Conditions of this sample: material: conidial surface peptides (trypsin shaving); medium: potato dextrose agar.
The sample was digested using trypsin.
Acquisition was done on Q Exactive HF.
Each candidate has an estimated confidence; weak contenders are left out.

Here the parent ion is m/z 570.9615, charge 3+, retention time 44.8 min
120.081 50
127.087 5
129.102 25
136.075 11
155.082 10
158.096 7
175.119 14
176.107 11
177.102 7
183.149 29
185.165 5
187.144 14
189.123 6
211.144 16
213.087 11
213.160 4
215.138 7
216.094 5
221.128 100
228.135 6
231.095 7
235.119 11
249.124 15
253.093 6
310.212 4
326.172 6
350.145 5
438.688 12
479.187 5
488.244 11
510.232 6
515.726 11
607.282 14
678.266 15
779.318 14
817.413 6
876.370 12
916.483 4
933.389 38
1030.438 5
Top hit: not identified
Observed mass: 1709.863 Da